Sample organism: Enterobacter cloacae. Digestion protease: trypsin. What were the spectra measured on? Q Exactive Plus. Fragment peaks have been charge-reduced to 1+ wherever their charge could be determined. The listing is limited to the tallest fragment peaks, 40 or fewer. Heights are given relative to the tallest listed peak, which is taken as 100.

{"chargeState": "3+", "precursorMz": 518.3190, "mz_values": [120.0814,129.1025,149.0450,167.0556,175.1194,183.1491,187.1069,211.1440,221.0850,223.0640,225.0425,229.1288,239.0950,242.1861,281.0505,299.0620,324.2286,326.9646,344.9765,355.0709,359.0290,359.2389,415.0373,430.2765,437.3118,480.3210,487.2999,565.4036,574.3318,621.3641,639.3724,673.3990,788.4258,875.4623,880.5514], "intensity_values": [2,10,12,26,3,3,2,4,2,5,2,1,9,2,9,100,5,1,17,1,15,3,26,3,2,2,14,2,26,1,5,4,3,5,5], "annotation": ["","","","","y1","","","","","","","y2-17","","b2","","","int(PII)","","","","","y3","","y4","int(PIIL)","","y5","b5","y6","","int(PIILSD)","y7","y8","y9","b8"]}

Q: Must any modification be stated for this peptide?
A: No.

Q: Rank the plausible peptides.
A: LKPIILSDVSGALAR (0.99)

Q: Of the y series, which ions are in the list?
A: y1, y3, y4, y5, y6, y7, y8 and y9.

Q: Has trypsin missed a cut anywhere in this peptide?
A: Missed sites: 0.

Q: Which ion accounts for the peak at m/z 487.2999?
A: The ion y5 accounts for m/z 487.2999: the last 5 residues (GALAR), charge 1+.

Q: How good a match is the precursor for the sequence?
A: With a calculated m/z of 518.3189, the error comes to +0.2 ppm.